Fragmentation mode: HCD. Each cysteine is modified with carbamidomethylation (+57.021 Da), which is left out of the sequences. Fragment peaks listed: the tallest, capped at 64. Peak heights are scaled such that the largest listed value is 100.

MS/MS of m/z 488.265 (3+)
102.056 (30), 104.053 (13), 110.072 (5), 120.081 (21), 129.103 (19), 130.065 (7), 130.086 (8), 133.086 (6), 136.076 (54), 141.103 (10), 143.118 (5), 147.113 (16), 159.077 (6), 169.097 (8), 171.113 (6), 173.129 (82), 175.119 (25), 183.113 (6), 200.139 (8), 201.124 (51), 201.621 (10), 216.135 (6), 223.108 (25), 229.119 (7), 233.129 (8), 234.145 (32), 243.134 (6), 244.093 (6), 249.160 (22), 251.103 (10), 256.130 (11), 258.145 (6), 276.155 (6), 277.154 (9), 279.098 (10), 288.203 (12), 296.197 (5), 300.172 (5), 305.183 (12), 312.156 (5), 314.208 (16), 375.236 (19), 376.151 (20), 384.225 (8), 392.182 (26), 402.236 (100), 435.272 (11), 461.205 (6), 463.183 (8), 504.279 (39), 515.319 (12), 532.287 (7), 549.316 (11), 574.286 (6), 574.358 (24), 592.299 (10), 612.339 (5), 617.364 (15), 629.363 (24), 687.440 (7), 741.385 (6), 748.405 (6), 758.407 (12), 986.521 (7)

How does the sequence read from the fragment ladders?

The precursor ion at m/z 488.265 carries charge 3+, so its neutral mass is 1461.773 Da.

The y series goes from the C-terminus, and its starting value is water plus a proton (19.018):
y1 147.113: +128.095 = K
y2 234.145: +87.032 = S
y3 305.183: +71.038 = A
y4 402.236: +97.053 = P
y5 515.319: +113.083 = L/I
y6 629.363: +114.044 = N
y7 758.407: +129.044 = E
y9 986.521: +228.114 = perhaps D + L/I, or E + V (order unknown)
Mass difference, last y ion to MH+: 476.26 = a gap of unknown composition

b series, read from the N-terminus, beginning at a proton (1.007):
b2 201.124: +200.117 = perhaps L/I + S, or T + V (order unknown)
b3 314.208: +113.084 = L/I
b5 592.299: +278.091 = perhaps D + Y, or F + M, or M + M(+15.99) (order unknown)

From b 314.208, y 986.521 and the neutral mass: 163.06 = Y
From b 592.299, y 986.521 and the neutral mass: 115.03 = D
From b 592.299, y 758.407 and the neutral mass: 113.08 = L/I

Combined: <gap 200.117>LYDLENLPASK. These steps give only the mass of each gap. L stands for leucine or isoleucine, which have the same mass.

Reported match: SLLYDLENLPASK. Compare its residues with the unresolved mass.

The gap of 200.117 is SL, calculated 200.116.
Peptide mass: 1461.772 Da (calculated).

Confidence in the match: confident, 99%
Explained peaks: y4 402.236; a2 173.129; imm(Y) 136.076; b2 201.124; y2 234.145; imm(E) 102.056; int(LYD) 392.182; y6 629.363; y5-H2O++ 249.160; y1-H2O 129.103; y1 147.113; b3 314.208; y3 305.183; y7 758.407; y5 515.319; int(PAS) 256.130; b5 592.299; int(YD) 279.098; int(PA-CO) 141.103; y4++ 201.621; int(LY) 277.154; int(PA) 169.097; y4-H2O 384.225; y1-NH3 130.086; int(DL) 229.119; y9 986.521; y2-H2O 216.135; int(LE) 243.134; int(AS) 159.077; b5-H2O 574.286; b2-H2O 183.113; int(EN) 244.093; y7-NH3 741.385; y6-NH3 612.339; b3-H2O 296.197
Likely also present: SYSPYDMLESIR [z=3] - y1 175.119; b2 251.103; y2 288.203; y3 375.236; y4 504.279; y5 617.364; y6 748.405